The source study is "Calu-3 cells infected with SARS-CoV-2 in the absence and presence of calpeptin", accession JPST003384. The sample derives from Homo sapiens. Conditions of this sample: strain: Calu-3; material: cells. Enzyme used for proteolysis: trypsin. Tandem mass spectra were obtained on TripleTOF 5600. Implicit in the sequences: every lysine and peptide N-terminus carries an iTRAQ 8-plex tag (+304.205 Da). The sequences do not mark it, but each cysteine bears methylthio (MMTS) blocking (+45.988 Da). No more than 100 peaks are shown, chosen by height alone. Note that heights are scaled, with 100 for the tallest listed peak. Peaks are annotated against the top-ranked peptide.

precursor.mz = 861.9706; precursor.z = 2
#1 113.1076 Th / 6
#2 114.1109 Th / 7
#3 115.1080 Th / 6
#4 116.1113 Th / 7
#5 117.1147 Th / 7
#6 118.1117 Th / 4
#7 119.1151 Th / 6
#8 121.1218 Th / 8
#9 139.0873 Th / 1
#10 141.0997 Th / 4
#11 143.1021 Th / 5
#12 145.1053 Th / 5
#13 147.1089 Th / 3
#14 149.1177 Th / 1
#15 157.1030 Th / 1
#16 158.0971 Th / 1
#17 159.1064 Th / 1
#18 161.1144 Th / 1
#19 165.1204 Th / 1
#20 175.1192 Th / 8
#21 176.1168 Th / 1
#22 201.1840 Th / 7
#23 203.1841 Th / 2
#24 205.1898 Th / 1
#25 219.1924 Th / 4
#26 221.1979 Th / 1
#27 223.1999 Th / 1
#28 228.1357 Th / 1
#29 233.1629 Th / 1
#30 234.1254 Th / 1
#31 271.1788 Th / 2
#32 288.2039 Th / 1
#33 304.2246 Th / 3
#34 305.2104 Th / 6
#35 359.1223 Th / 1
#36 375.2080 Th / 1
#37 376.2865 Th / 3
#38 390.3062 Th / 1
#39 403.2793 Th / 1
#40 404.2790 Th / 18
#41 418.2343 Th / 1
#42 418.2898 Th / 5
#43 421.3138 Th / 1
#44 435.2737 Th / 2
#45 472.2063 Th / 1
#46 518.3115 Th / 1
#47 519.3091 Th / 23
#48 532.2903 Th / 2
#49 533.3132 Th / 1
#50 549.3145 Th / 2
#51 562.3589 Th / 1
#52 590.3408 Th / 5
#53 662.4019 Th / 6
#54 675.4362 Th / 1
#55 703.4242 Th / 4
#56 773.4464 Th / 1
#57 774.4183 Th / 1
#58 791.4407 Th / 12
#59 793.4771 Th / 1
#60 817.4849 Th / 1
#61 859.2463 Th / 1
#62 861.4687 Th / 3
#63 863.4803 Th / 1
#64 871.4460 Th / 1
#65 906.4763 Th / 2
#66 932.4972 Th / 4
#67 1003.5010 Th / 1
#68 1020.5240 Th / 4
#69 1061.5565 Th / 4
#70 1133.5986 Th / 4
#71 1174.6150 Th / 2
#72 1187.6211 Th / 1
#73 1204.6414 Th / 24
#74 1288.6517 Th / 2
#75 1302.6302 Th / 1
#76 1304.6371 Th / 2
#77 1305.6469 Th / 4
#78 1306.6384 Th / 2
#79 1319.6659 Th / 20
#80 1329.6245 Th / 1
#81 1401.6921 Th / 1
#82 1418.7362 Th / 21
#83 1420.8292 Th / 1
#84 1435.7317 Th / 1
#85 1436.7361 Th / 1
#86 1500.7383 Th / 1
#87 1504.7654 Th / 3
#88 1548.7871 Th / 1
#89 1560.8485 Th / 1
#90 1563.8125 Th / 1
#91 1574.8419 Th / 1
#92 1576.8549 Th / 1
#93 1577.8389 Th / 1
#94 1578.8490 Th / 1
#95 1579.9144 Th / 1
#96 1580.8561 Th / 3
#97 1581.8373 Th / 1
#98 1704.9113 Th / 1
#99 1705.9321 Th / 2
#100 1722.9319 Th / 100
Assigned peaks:
m/z 175.1192: y1
m/z 288.2039: y2
m/z 435.2737: y3
m/z 549.3145: y4
m/z 662.4019: y5
m/z 791.4407: y6
m/z 906.4763: y7
m/z 1020.5240: y8
m/z 1133.5986: y9
m/z 1204.6414: y10
m/z 1319.6659: y11
m/z 404.2790: b1
m/z 519.3091: b2
m/z 590.3408: b3
m/z 703.4242: b4
m/z 817.4849: b5
m/z 932.4972: b6
m/z 1061.5565: b7
m/z 1174.6150: b8
m/z 1288.6517: b9
m/z 1435.7317: b10
m/z 271.1788: y2-NH3
m/z 532.2903: y4-NH3
m/z 773.4464: y6-H2O
m/z 774.4183: y6-NH3
m/z 1003.5010: y8-NH3
m/z 1187.6211: y10-NH3
m/z 1302.6302: y11-NH3
m/z 1418.7362: b10-NH3
m/z 376.2865: a1
m/z 562.3589: a3
m/z 675.4362: a4
m/z 1722.9319: p
m/z 228.1357: LN internal
m/z 359.1223: NDE internal
m/z 472.2063: LNDE internal
m/z 113.1076: tag reporter
m/z 114.1109: tag reporter
m/z 115.1080: tag reporter
m/z 116.1113: tag reporter
m/z 117.1147: tag reporter
m/z 118.1117: tag reporter
m/z 119.1151: tag reporter
m/z 121.1218: tag reporter
m/z 1436.7361: b10 isotope
Top hit: VDALNDEINFLR - high, 99%
Formula: C69[13C]7H123N20[15N]O24 | Mass error: +0.7 ppm | Share of listed intensity explained: 78% | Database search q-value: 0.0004 | Precursor neutral mass: 1721.927 Da | Stretches of unproven order: none